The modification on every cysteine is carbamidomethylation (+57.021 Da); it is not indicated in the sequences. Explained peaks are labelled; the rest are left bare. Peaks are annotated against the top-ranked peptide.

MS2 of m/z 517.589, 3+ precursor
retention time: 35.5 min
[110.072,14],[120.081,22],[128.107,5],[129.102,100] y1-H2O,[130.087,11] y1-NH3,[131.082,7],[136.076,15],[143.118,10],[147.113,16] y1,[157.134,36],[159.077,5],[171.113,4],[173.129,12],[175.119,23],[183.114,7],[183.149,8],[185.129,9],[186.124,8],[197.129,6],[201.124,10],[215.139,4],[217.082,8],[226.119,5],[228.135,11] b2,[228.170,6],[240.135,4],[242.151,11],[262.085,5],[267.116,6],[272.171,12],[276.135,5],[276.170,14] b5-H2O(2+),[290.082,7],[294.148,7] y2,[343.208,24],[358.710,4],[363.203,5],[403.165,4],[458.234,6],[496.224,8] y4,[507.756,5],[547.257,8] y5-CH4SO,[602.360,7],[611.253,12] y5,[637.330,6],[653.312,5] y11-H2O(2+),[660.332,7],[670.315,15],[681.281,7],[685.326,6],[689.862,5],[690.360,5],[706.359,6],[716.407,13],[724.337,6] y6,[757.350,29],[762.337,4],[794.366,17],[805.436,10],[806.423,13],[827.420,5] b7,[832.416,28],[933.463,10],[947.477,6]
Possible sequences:
1. LNVKNEELDAMM(+15.99)K: 85%
Bond coverage: 6 of 12
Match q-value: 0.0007
Residues the ladder does not order: L1-N2, V3-E7, A10-M11

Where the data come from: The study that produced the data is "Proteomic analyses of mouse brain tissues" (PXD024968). Taxon: Mus musculus. Peptides were produced with trypsin as the protease. Note that the data were acquired on Q Exactive HF with HCD fragmentation.